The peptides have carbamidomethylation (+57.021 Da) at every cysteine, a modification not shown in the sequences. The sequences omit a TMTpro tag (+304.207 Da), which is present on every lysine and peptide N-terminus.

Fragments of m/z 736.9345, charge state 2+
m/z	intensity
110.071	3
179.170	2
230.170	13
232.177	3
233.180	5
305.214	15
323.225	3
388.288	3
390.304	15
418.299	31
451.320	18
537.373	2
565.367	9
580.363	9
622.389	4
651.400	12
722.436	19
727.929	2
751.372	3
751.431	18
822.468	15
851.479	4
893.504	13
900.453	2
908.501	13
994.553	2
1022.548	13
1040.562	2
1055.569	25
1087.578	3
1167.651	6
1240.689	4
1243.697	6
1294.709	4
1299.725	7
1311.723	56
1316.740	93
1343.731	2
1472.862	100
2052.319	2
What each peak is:
451.320: y1
580.363: y2
651.400: y3
722.436: y4
851.479: y5
908.501: y6
1055.569: y7
418.299: b1
565.367: b2
622.389: b3
751.431: b4
822.468: b5
893.504: b6
1022.548: b7
390.304: a1
537.373: a2
994.553: a7
727.929: p-H2O^2
1472.862: p
305.214: tag ion
Peptide call: IFGEAAEK - very strong
Elemental formula: C55[13C]14H111N11[15N]4O19
Precursor error: +0.9 ppm
Intensity explained: 60%
Cleavages seen: 7 of 7
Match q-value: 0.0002
From protein: Neurofibromin (Nf1, P97526)
Residues the ladder does not order: none

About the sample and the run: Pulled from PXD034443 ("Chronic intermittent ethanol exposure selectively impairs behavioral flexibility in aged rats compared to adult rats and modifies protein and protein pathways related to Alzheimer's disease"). The analysed material came from Rattus norvegicus. Sample details: material: hippocampus; time: young adult (8 weeks old at start); tmt mix: ethanol gavage and water gavage rats; fraction: 7. Digestion protease: trypsin. Note that the instrument was Q Exactive HF.